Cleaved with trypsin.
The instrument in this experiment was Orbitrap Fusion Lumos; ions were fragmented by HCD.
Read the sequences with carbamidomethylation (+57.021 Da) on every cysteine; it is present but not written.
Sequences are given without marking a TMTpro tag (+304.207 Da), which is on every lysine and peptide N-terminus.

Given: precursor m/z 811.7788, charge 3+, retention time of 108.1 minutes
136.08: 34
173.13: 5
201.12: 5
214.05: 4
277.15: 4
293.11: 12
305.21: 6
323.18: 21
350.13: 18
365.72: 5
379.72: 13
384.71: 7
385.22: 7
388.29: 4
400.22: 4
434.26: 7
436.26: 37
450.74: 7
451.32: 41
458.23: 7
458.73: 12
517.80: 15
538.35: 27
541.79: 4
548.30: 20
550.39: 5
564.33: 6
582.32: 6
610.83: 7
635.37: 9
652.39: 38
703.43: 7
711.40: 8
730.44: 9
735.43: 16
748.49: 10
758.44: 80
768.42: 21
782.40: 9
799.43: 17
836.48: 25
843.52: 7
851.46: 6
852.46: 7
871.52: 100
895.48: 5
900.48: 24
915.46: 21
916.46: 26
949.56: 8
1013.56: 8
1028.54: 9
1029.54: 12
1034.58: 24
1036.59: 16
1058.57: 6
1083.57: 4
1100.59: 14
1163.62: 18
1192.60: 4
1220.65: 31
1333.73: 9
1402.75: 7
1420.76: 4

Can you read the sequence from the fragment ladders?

The precursor has m/z 811.7788 and charge 3+, which gives a neutral mass of 2432.315 Da.

The y ladder begins at 19.018 (water plus a proton) and is read from the C-terminus:
y1 451.32: +432.30 = K(+304.21)
y2 538.35: +87.03 = S
y3 652.39: +114.04 = N
y4 799.43: +147.04 = M(+15.99)
y5 900.48: +101.05 = T
y6 1013.56: +113.08 = L/I
y7 1100.59: +87.03 = S
Between the last y ion and the whole peptide (MH+): 1332.73 = unidentified residues

Starting from a proton (1.007), the b series reads from the N-terminus:
b1 434.26: +433.25 = E with the terminal +304.21
b? 548.30: +114.04 = tentatively N, or G + G
b? 758.44: +210.14 = a gap that fits L/I + P (order open)
b? 871.52: +113.08 = L/I
b? 1034.58: +163.06 = Y
b? 1163.62: +129.04 = E
b? 1220.65: +57.03 = G
b? 1333.73: +113.08 = L/I
b? 1420.76: +87.03 = S

Sequence with mass gaps: E(114.04 Da)(210.14 Da)LYEGLSLTM[+15.9949]NSK. Leu and Ile weigh the same, so both are written L.

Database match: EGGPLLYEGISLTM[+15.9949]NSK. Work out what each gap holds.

114.04 Da is GG, whose residues add up to 114.043.
210.14 Da is PL, whose residues add up to 210.137.
Total: 2432.312 Da calculated, 2432.315 Da from the precursor.

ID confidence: 0.99
What each peak is: b6 871.52, b5 758.44, y1 451.32, y3 652.39, Imm-Y 136.08, b9 1220.65, y2 538.35, y5-64 836.48, b7 1034.58, y5 900.48, b3 548.30, b8 1163.62, internal-YEG 350.13, y4 799.43, y4-64 735.43, y7-64 1036.59, y7 1100.59, internal-YE 293.11, y4-17 782.40, y3-17 635.37, a5 730.44, b10 1333.73, y6-64 949.56, y6 1013.56, y5^2+ 450.74, b11-18 1402.75, b1 434.26, a6 843.52, cleaved tag 305.21, internal-IS-28 173.13, internal-IS 201.12, b11 1420.76, internal-LY 277.15, y7-17 1083.57, y4^2+ 400.22, y7-18^2+ 541.79